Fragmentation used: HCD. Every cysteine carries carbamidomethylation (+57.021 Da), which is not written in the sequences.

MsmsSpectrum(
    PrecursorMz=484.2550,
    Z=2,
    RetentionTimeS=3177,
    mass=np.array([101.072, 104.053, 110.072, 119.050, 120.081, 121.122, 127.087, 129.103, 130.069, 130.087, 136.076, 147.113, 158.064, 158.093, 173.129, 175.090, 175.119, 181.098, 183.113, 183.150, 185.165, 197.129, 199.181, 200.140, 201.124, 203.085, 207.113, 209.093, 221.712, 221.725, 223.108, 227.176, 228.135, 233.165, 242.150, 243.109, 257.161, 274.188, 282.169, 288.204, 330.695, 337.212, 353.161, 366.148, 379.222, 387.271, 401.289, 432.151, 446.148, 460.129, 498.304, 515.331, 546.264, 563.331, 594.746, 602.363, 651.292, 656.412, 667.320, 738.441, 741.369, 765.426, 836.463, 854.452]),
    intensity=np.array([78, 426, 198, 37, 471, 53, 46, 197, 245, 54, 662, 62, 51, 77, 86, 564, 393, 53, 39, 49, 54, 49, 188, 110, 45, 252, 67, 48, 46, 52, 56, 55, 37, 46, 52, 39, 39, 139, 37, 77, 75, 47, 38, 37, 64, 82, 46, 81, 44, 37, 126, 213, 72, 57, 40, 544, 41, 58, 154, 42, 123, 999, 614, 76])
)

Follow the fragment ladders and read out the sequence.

The precursor, m/z 484.2550 with charge state 2+, has neutral mass 966.495 Da.

y-ion ladder, read starting at the C-terminus, from H2O plus a proton (19.018):
y1 175.119: +156.101 = R
y2 288.204: +113.085 = L/I
y3 401.289: +113.085 = L/I
y4 515.331: +114.042 = N
y5 602.363: +87.032 = S
y6 765.426: +163.063 = Y
y7 836.463: +71.037 = A
Whole peptide (MH+) minus the last y ion: 131.04 = M

Start at 1.007 (a proton) and follow the b series from the N-terminus:
b2 203.085: +202.078 = a mass that would fit A + M, or D + S, or T + T
b3 366.148: +163.063 = Y

With a calculated mass of 966.496 Da, MAYSNLLR is the matched peptide. The steps do not tell L from I, so the letters chosen there are not shown by the ladders.

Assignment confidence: very strong
Fragment annotation: 765.426 (y(6)+); 136.076 (Y immonium); 836.463 (y(7)+); 175.090 (a(2)+); 602.363 (y(5)+); 104.053 (M immonium); 175.119 (y(1)+); 203.085 (b(2)+); 515.331 (y(4)+); 199.181 (internal LL-CO); 498.304 (y(4)-NH3+); 200.140 (internal NL-CO); 158.093 (y(1)-NH3+); 288.204 (y(2)+); 227.176 (internal LL); 401.289 (y(3)+); 366.148 (b(3)+); 228.135 (internal NL)